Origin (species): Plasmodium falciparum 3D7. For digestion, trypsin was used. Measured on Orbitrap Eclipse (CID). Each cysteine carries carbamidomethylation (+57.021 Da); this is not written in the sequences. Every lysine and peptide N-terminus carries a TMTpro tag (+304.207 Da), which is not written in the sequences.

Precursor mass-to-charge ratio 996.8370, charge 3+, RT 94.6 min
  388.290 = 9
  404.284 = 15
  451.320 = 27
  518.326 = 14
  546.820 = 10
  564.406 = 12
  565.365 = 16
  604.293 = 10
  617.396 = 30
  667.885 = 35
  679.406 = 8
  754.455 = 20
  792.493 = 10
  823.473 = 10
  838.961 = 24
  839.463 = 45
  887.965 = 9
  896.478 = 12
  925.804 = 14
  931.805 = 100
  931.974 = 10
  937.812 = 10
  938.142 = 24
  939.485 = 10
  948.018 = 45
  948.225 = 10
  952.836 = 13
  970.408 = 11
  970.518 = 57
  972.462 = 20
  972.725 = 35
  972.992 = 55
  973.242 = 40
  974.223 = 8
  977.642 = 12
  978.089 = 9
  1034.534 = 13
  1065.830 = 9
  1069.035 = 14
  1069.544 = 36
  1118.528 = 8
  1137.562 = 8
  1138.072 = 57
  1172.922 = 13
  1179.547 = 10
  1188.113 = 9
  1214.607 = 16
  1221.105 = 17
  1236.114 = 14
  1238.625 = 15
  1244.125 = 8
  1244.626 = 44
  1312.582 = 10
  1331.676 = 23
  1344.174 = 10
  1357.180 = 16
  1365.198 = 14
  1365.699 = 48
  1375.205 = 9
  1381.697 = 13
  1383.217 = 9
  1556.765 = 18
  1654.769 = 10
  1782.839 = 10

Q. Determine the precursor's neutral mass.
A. 2987.489 Da = 3 × (m/z − 1.00728).

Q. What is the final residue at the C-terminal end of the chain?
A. K, that is, lysine.

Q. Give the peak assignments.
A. 451.320 is y1 +K; 564.406 is y2 +L; 546.820 is y6²⁺; 667.885 is y8²⁺ +LE; 838.961 is y11²⁺ +VQD; 896.478 is y12²⁺ +D; 1034.534 is y14²⁺ +FE; 404.284 is b1 +V; 518.326 is b2 +N; 617.396 is b3 +V; 754.455 is b4 +H; 1312.582 is b8; 887.965 is y12-NH3²⁺; 1069.035 is y15-H3PO4²⁺; 1137.562 is y16-H3PO4²⁺; 1244.125 is y18-H3PO4²⁺; 823.473 is b5-H3PO4; 1179.547 is b7-H2O; 1214.607 is b8-H3PO4; 1556.765 is b11-H3PO4; 839.463 is y11²⁺ iso1

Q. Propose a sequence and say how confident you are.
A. VNVHS[Phospho]FEDVQDLENEERLK
Posterior probability: 0.99

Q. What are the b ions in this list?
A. b1, b2, b3, b4 and b8.